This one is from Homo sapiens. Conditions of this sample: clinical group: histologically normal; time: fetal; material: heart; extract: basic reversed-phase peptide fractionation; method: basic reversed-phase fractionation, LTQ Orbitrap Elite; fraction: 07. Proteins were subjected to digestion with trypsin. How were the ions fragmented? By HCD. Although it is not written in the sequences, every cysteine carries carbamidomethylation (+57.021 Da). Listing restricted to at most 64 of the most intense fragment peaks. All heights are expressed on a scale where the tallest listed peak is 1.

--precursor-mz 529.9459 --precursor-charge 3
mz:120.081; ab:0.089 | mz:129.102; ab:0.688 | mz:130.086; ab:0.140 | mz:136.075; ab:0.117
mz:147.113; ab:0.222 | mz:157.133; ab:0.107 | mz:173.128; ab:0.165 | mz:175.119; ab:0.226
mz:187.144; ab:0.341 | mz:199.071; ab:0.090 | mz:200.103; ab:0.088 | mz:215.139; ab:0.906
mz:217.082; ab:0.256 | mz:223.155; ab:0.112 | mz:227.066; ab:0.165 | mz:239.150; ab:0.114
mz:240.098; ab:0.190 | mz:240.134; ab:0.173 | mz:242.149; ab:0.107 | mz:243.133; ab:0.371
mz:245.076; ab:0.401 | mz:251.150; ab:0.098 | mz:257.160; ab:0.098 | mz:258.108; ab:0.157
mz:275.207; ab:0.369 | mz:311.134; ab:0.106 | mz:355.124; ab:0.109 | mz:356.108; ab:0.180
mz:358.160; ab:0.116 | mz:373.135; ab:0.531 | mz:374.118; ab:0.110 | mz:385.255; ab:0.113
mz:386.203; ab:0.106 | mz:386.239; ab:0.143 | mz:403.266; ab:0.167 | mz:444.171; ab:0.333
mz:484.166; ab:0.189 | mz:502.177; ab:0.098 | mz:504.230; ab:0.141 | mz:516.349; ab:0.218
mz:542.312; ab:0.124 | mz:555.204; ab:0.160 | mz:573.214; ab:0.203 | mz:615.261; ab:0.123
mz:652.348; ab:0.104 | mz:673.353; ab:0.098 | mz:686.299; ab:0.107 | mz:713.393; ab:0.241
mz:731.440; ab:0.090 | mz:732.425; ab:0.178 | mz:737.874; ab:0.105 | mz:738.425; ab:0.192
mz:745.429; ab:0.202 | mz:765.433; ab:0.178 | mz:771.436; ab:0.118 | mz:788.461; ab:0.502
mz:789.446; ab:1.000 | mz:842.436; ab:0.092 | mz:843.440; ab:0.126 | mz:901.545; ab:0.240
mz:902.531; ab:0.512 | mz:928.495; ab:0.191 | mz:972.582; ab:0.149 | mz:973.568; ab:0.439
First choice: IEDEQALGSQ[+0.9840]LQKK 99%
Monoisotopic mass: 1586.8152 Da | Mass error: +0.4 ppm | Explained intensity: 55% | From protein: Myosin-7 (MYH7, P12883) | Taxon: Homo sapiens | Observed mass: 1586.816 Da | Stretches of unproven order: E4-Q5, S9-Q10
Assignments:
147.113,y1
275.207,y2
403.266,y3
516.349,y4
732.425,y6
789.446,y7
902.531,y8
973.568,y9
673.353,y12^2
737.874,y13^2
243.133,b2
358.160,b3
615.261,b5
686.299,b6
129.102,y1-H2O
130.086,y1-NH3
385.255,y3-H2O
386.239,y3-NH3
771.436,y7-H2O
542.312,y10-H2O^2
215.139,a2
242.149,int(ALG)
355.124,int(DEQ-H2O)
356.108,int(EDE-H2O)
373.135,int(DEQ)
374.118,int(EDE)
444.171,int(DEQA)
502.177,int(EDEQ)